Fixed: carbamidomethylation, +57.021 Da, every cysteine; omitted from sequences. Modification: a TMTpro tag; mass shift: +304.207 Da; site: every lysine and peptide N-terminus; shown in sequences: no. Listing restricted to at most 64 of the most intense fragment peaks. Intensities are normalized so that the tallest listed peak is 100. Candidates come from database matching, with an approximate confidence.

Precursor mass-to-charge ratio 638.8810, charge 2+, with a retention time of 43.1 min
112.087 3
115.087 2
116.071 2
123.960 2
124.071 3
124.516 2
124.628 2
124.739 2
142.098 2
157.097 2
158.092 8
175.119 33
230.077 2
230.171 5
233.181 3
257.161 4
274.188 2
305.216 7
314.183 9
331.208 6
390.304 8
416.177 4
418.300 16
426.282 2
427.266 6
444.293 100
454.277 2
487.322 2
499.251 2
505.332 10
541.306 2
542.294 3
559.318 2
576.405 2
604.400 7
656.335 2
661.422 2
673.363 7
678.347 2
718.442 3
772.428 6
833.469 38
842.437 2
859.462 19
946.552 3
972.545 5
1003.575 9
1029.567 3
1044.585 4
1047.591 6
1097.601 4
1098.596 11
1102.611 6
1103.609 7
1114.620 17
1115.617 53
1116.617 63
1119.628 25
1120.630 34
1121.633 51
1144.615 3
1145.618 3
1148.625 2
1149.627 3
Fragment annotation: {"112.09": "immonium R-NH3", "157.10": "internal VG", "158.09": "y1-NH3", "175.12": "y1", "230.08": "internal GGD", "257.16": "y2-NH3", "274.19": "y2", "305.22": "intact tag", "314.18": "y3-NH3", "331.21": "y3", "390.30": "a1", "418.30": "b1", "426.28": "y4-H2O", "427.27": "y4-NH3", "444.29": "y4", "487.32": "b2-H2O", "505.33": "b2", "541.31": "y5-H2O", "542.29": "y5-NH3", "559.32": "y5", "576.41": "a3", "604.40": "b3", "656.34": "y7-NH3", "661.42": "b4", "673.36": "y7", "718.44": "b5", "772.43": "y8", "833.47": "b6", "842.44": "y9-NH3", "859.46": "y9", "946.55": "b7", "1003.58": "b8"}
Possible peptides:
#1 LSVGGDIGVR [0.99]
Modifications: only the fixed ones
Mass error: +0.2 ppm
Measured neutral mass: 1275.747 Da
Cleavage: one end was not made by the enzyme
Residues the ladder does not order: none

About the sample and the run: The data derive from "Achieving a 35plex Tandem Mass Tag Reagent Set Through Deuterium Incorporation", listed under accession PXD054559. The specimen is from Homo sapiens. Recorded for this sample: material: cells. The protease here was trypsin. Fragmented using HCD.